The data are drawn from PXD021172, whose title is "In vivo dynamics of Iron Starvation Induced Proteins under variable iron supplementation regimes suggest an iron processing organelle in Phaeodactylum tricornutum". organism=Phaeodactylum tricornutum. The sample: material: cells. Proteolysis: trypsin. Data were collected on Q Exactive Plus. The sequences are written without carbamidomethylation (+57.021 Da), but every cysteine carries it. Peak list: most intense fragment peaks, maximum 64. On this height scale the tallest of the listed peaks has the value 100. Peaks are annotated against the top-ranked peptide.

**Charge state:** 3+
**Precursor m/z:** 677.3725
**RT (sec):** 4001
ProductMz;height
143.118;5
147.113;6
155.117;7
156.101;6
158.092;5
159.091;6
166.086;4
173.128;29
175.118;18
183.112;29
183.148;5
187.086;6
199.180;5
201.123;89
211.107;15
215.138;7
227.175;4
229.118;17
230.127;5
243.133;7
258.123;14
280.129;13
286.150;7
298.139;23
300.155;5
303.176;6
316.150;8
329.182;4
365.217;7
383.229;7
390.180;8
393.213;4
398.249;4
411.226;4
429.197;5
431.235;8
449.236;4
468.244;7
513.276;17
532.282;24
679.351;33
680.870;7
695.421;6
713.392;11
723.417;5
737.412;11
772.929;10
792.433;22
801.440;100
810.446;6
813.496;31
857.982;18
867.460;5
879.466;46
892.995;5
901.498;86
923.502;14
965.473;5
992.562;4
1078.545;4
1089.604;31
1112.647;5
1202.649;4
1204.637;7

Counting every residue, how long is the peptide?
It contains 18 residues.

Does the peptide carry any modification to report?
No modifications to list.

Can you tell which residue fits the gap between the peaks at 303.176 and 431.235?
gap=128.059; residue=glutamine (Q); residue mass=128.059

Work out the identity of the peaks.
801.44 [y14^2]; 201.12 [a2]; 901.50 [y16^2]; 879.47 [y7]; 679.35 [y5]; 1089.60 [y9]; 532.28 [y4]; 298.14 [b3-H2O]; 792.43 [y6]; 175.12 [y1]; 857.98 [y15^2]; 229.12 [b2]; 211.11 [b2-H2O]; 737.41 [y12^2]; 772.93 [y13^2]; 316.15 [b3]; 431.24 [y3]; 468.24 [b5-H2O]; 1204.64 [y10]; 286.15 [y2-NH3]; 680.87 [y11^2]; 303.18 [y2]; 158.09 [y1-NH3]; 411.23 [b4-H2O]; 398.25 [int GAIR]; 329.18 [int SIGA]; 449.24 [int SLFT]

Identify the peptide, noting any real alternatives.
EVSIGAIRDPISLFTQQR 99%

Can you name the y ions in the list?
y1, y2, y3, y4, y5, y6, y7, y9, y10, y11, y12, y13, y14, y15 and y16.

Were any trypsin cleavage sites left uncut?
1 altogether: after R8.